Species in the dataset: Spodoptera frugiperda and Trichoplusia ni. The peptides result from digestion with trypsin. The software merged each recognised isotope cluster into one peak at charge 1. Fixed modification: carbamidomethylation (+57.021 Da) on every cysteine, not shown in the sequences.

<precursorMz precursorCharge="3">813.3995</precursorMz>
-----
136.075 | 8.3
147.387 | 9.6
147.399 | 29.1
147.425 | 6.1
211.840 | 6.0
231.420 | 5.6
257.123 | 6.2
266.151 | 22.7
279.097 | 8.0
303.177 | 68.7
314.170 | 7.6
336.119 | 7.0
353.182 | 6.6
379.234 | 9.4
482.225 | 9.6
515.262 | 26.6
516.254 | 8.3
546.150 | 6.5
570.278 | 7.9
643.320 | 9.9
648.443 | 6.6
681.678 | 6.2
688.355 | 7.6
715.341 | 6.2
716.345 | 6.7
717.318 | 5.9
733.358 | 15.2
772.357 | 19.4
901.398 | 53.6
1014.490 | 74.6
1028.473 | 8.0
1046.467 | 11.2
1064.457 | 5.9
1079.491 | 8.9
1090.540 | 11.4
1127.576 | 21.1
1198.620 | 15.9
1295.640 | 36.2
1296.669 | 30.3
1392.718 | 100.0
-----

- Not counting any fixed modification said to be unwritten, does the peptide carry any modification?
  No.

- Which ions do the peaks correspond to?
  * 303.177 = y2
* 515.262 = y4
* 643.320 = y5
* 772.357 = y6
* 901.398 = y7
* 1014.490 = y8
* 1127.576 = y9
* 1198.620 = y10
* 1295.640 = y11
* 1392.718 = y12
* 257.123 = b2
* 570.278 = b5
* 733.358 = b6
* 1046.467 = b9
* 688.355 = y12-NH3²⁺
* 353.182 = b3-NH3
* 482.225 = b4-NH3
* 715.341 = b6-H2O
* 1028.473 = b9-H2O
* 266.151 = int(PPA)
* 314.170 = int(IEA)
* 379.234 = int(PPAI)
* 136.075 = imm. Y

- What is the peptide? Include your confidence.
  QQIEAYPSEPPAILEEQPDQR
Estimated confidence: 99%

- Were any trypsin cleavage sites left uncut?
  Missed cleavages: none.

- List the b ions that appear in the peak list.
  b2, b5, b6 and b9.

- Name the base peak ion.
  mz=1392.718; ion=y12; description=the last 12 residues (PPAILEEQPDQR), charge 1+

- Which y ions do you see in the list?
  y2, y4, y5, y6, y7, y8, y9, y10, y11 and y12.